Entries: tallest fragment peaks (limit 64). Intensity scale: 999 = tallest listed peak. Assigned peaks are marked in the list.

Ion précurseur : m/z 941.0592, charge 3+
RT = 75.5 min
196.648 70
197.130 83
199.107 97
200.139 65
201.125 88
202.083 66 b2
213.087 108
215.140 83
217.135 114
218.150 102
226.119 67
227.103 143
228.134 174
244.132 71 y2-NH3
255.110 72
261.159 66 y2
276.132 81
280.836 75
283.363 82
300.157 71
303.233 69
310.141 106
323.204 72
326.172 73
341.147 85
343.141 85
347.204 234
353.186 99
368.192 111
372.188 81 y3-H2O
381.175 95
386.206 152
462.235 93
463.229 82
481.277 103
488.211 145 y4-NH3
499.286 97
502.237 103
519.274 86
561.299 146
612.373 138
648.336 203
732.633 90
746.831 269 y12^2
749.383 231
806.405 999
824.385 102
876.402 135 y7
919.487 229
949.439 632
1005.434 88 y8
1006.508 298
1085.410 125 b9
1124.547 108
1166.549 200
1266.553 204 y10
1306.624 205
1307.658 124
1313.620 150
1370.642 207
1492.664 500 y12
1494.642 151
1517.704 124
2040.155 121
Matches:
1) NSTC[+57.0215]YSAWDPFPENFEEELDENK	0.90
Modified residues: carbamidomethylation on C4 | Formula: C123H169N29O46S | Theoretical neutral mass: 2820.1497 Da | Share of listed intensity explained: 18% | Backbone bonds with an ion: 7 of 22
Likely also present: LNASLIQVSPPDAFGFC[+57.0215]SLGTSVDTAR [z=3] - b2 228.13, y3 347.20, b4 386.21, y4 462.24, y5 561.30, b6 612.37, y6 648.34, y7 749.38, y8 806.41, y9 919.49, y11 1166.55, y12 1313.62, y13 1370.64

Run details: Digestion enzyme: trypsin. Dissociation method: HCD.